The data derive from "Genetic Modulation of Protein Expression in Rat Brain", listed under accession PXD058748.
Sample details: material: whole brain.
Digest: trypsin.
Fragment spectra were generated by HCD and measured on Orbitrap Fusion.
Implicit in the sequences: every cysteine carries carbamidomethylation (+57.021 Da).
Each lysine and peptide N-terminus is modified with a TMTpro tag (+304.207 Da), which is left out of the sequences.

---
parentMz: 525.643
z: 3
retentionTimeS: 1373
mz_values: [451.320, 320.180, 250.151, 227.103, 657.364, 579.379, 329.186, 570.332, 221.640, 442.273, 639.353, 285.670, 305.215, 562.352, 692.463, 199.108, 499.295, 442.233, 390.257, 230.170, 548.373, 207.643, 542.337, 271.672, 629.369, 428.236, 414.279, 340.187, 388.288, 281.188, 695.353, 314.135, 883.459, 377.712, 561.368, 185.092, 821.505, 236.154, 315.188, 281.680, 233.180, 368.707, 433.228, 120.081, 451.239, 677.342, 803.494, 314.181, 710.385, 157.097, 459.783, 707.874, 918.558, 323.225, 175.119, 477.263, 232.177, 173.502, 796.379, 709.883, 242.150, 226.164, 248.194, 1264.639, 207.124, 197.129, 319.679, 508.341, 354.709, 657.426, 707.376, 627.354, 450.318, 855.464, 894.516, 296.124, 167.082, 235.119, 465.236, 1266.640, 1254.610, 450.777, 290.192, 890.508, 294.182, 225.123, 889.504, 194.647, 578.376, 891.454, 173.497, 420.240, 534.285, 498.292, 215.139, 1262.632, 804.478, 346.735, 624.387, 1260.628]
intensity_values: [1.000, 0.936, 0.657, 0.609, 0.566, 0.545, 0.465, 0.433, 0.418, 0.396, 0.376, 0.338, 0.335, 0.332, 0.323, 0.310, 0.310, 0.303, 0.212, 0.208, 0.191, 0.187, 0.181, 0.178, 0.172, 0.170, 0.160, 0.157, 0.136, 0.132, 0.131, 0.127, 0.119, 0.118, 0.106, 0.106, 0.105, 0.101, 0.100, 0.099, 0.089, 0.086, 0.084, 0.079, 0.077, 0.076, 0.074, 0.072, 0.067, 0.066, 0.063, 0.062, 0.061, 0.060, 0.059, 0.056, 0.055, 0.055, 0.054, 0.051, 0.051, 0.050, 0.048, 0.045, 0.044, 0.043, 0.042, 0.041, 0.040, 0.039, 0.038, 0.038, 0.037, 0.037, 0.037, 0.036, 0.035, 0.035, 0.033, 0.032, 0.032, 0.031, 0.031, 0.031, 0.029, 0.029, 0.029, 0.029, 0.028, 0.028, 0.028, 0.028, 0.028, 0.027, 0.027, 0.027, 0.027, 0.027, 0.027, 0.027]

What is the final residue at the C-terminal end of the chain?
K, that is, lysine.

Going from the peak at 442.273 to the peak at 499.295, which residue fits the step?
The gap is 57.022, which matches glycine (G), residue mass 57.021.

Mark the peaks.
451.320: y_1, 320.180: b_4-18^2, 250.151: b_2^2, 227.103: internal PE, 657.364: b_4, 579.379: y_2, 329.186: b_4^2, 570.332: b_3, 221.640: b_1^2, 442.273: b_1, 639.353: b_4-18, 285.670: b_3^2, 305.215: tag ion, 562.352: y_2-17, 692.463: y_3, 199.108: internal PE-28, 499.295: b_2, 442.233: b_6^2, 542.337: a_3, 629.369: a_4, 414.279: a_1, 340.187: internal PEL, 314.135: internal SPE, 883.459: b_6, 377.712: b_5^2, 561.368: y_2-18, 185.092: internal SP, 821.505: y_4, 281.680: y_2-17^2, 368.707: b_5-18^2, 433.228: b_6-18^2, 803.494: y_4-18, 157.097: internal SP-28, 459.783: y_5^2, 918.558: y_5, 242.150: internal LQ, 226.164: y_1^2, 855.464: a_6, 296.124: internal SPE-18, 167.082: internal SP-18, 450.777: y_5-18^2, 290.192: y_2^2, 804.478: y_4-17, 346.735: y_3^2

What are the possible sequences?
{"HGASPELQK": 0.99}

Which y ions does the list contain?
y1, y2, y3, y4 and y5.